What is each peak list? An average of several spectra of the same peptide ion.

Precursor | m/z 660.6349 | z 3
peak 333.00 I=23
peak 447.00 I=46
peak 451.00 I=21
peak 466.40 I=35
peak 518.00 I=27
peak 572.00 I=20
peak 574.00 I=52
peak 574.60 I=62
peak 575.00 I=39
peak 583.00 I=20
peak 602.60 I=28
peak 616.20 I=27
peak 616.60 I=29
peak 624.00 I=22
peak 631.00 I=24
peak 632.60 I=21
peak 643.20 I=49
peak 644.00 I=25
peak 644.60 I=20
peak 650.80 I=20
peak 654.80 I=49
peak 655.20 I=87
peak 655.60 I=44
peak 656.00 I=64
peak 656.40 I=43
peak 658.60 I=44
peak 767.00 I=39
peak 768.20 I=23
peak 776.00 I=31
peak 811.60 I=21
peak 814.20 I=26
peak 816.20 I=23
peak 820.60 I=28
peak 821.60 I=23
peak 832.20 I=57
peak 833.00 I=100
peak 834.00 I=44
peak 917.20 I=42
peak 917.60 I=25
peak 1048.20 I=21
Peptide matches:
- DDIEM(ox)IVSEVGEEANWK (confidence 0.99)
PTMs: oxidation on M5 | Share of listed intensity explained: 47% | Bonds covered: 9 of 16 | Residues the ladder does not order: D1-I6, S8-E9
Fragment matches: 333.00 -> y2 | 447.00 -> y3 | 451.00 -> b8-H2O(2+) | 466.40 -> y8(2+) | 518.00 -> y4 | 574.00 -> b10(2+) | 602.60 -> b11(2+) | 624.00 -> y11(2+) | 654.80 -> parent-H2O(3+) | 767.00 -> b14(2+) | 776.00 -> y6 | 814.20 -> b7-H2O | 816.20 -> y7-NH3 | 832.20 -> b7 | 833.00 -> y7 | 834.00 -> y7+i | 917.20 -> b16(2+) | 1048.20 -> b9

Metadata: Sampled organism(s): Danio rerio. The fragmentation method was CID. The fragment scans are low resolution (about ±0.5 m/z).